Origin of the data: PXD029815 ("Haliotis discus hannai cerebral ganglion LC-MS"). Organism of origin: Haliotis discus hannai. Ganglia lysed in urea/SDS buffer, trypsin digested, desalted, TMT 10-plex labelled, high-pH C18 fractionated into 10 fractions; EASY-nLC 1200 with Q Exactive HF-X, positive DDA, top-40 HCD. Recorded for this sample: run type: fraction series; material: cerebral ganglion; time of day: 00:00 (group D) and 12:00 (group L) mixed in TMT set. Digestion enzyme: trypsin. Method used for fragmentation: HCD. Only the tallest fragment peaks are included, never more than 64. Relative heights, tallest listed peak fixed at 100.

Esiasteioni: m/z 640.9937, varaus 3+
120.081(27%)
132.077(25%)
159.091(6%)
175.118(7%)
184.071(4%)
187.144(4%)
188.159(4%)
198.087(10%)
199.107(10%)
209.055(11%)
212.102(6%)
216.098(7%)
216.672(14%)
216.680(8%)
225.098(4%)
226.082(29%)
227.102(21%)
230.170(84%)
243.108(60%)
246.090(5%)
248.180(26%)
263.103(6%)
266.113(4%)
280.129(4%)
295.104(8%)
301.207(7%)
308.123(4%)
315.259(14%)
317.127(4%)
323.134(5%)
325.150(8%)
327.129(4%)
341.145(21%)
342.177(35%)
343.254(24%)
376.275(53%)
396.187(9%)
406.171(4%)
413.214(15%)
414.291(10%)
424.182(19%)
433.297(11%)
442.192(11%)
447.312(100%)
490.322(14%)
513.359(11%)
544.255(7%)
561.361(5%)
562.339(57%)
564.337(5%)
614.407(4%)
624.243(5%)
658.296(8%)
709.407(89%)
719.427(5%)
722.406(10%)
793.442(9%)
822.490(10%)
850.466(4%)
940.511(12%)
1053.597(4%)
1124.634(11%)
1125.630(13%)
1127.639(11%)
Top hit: NQVAMNPENTIFDAK(+229.16)
Est. probability: 0.99
Alternatives: none in contention
Modifications: a TMT 6/10/11-plex tag on K15
Chemical formula: C80[13C]4H134N21[15N]O27S
Monoisotopic mass: 1919.9614 Da
Matched intensity: 67%
Cleavages seen: 10 of 14
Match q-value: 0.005
Source protein: Heat shock protein 70 (Q2MJK5)
Protein positions: 56-70
Order not shown by the fragments: N1-Q2, P7-T10
Peaks accounted for:
ion	m/z
y1	376.275
y2	447.312
y3	562.339
y4	709.407
y5	822.490
b2	243.108
b3	342.177
b4	413.214
b5	544.255
b6	658.296
b2-H2O	225.098
b2-NH3	226.082
b3-NH3	325.150
b4-NH3	396.187
internal NT-H2O	198.087
internal PE-CO	199.107
internal NP	212.102
internal NT	216.098
internal PE	227.102
internal MN	246.090
internal FD	263.103
internal AMN	317.127
internal NPE-H2O	323.134
internal NPE	341.145
internal PENT	442.192
F immonium	120.081
whole tag	230.170